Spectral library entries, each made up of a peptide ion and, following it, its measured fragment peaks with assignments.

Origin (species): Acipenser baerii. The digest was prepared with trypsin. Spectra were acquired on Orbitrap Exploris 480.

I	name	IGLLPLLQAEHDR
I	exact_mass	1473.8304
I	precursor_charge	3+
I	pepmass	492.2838
120.080 | 66
129.085 | 26
147.113 | 14
171.112 | 44 "b2"
175.118 | 26 "y1"
183.148 | 64 "internal LP-28"
199.131 | 29
205.097 | 51 "y3-18^2"
211.144 | 49 "internal LP"
217.111 | 17
230.113 | 18
235.108 | 17
239.176 | 13
263.115 | 17
270.109 | 17 "y4-17^2"
276.135 | 16
284.199 | 29 "b3"
285.229 | 19
294.180 | 13
320.123 | 21
327.129 | 14
345.144 | 20
427.206 | 14 "y3"
442.242 | 15
469.380 | 13
474.199 | 13
556.254 | 17 "y4"
627.283 | 45 "y5"
639.362 | 14
647.451 | 20
737.328 | 17 "y6-18"
743.481 | 19
755.344 | 65 "y6"
786.422 | 33
868.427 | 95 "y7"
868.431 | 18
981.512 | 38 "y8"
983.463 | 41
1078.565 | 100 "y9"
1078.571 | 72
Probability correct: 0.99

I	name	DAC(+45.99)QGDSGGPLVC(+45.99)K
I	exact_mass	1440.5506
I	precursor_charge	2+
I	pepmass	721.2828
101.071 | 40 "imm Q"
110.071 | 38
122.009 | 33
129.098 | 24
143.118 | 62
147.113 | 25 "y1"
159.078 | 43 "a2"
167.032 | 26
171.113 | 25
175.119 | 18
183.129 | 15
187.071 | 53 "b2"
215.139 | 30
243.133 | 45
278.063 | 22
287.135 | 13
296.110 | 44 "y2"
314.171 | 28
361.199 | 12
395.178 | 16 "y3"
601.396 | 15
605.322 | 16 "y5"
662.340 | 13 "y6"
671.131 | 14
786.407 | 21
806.396 | 42 "y8"
845.470 | 13
885.487 | 13
921.425 | 24 "y9"
975.997 | 17
978.440 | 100 "y10"
1088.488 | 16 "y11-18"
1089.471 | 28 "y11-17"
1229.645 | 60
1255.634 | 30
1272.657 | 49
1637.768 | 18
1664.834 | 19
1717.814 | 23
1734.814 | 90
Probability correct: 0.99

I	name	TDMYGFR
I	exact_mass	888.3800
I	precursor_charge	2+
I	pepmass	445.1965
104.053 | 7 "imm M"
110.071 | 18
120.080 | 4 "imm F"
129.078 | 10
136.075 | 6 "imm Y"
145.088 | 2
147.085 | 11
149.045 | 34
155.083 | 4
167.055 | 7
171.076 | 7
173.103 | 2
175.119 | 7 "y1"
189.087 | 6 "a2"
199.125 | 2
207.033 | 2
217.084 | 10 "b2"
219.102 | 3
221.092 | 5
223.118 | 13
225.044 | 11
247.108 | 2
267.116 | 2
272.176 | 2
281.197 | 3
283.140 | 5
300.172 | 2
304.131 | 4
324.987 | 9
333.192 | 4
341.018 | 85
359.028 | 100
379.208 | 8 "y3"
429.088 | 5
542.272 | 17 "y4"
638.337 | 7
673.312 | 19 "y5"
751.419 | 8
788.338 | 8 "y6"
890.516 | 5
Probability correct: 0.99